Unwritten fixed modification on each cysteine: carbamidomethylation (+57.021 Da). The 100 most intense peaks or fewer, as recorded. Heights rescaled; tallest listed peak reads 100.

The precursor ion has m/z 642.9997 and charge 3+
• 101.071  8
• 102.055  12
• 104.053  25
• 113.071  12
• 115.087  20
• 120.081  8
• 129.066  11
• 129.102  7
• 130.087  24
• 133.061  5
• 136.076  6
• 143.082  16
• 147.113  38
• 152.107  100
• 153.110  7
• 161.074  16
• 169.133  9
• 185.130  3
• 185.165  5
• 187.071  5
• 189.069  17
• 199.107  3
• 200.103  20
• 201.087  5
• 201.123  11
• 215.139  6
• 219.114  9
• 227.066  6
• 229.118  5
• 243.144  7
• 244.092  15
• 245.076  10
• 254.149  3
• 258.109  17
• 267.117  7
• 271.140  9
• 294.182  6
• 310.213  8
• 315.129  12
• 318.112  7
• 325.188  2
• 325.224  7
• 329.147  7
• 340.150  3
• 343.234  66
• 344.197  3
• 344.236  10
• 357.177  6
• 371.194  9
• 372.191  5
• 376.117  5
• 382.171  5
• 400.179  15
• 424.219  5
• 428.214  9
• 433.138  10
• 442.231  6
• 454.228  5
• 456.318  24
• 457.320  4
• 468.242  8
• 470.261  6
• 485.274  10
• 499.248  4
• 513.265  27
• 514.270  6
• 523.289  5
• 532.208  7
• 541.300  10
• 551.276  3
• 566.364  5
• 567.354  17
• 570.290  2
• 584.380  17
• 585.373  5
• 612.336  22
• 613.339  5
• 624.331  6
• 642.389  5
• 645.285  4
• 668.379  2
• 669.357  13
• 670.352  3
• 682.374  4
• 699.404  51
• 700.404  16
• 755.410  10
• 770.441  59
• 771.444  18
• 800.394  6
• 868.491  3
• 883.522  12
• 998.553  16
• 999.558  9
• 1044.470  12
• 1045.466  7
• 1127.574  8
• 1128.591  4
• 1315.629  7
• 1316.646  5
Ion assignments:
mz,ion
147.113,y1+ +K
343.234,y2+ +K[Crotonyl]
456.318,y3+ +I
584.380,y4+ +Q
699.404,y5+ +D
770.441,y6+ +A
883.522,y7+ +L
998.553,y8+ +D
143.082,b2+ +AA
200.103,b3+ +G
271.140,b4+ +A
400.179,b5+ +E
513.265,b6+ +L
612.336,b7+ +V
669.357,b8+ +G
800.394,b9+ +M
1044.470,b11+ +ED
129.102,y1-H2O+
130.087,y1-NH3+
325.224,y2-H2O+
566.364,y4-H2O+
567.354,y4-NH3+
682.374,y5-NH3+
755.410,y13-H2O++
382.171,b5-H2O+
115.087,a2+
243.144,a4+
372.191,a5+
485.274,a6+
129.066,int. AG
161.074,int. GM-CO
185.130,int. LA
187.071,int. AD
189.069,int. GM
201.087,int. AE
201.123,int. DL-CO
227.066,int. ED-H2O
229.118,int. DL
244.092,int. DQ
245.076,int. ED
258.109,int. GAE
310.213,int. IK[Crotonyl]
315.129,int. ADQ
318.112,int. GME
329.147,int. AGAE
357.177,int. DQI
371.194,int. GAEL
376.117,int. MED
428.214,int. LADQ
433.138,int. GMED
101.071,Imm-Q
102.055,Imm-E
104.053,Imm-M
344.236,y2+ iso1
457.320,y3+ iso1
514.270,b6+ iso1
613.339,b7+ iso1
700.404,y5+ iso1
771.444,y6+ iso1
999.558,y8+ iso1
1045.466,b11+ iso1
Putative peptide: AAGAELVGMEDLADQIK[Crotonyl]K (confident)
Modified residues: crotonylation on K17 | Formula: C83H139N21O29S | Calculated monoisotopic mass: 1925.9768 Da | Error: +0.2 ppm | Backbone bonds with an ion: 16 of 17 | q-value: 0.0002 | Protein match: Large ribosomal subunit protein uL1 (rplA, P0A7L2) | Neutral mass: 1925.977 Da

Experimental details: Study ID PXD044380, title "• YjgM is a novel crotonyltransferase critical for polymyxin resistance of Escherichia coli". Species sampled: Escherichia coli. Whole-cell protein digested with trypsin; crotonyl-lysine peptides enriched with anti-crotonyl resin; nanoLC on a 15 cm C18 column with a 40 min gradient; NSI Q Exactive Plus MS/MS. Sample details: material: whole-cell protein; genotype: wild type; extract: crotonyl-lysine peptide enrichment. Cleavage enzyme: trypsin. The method of fragmentation was HCD.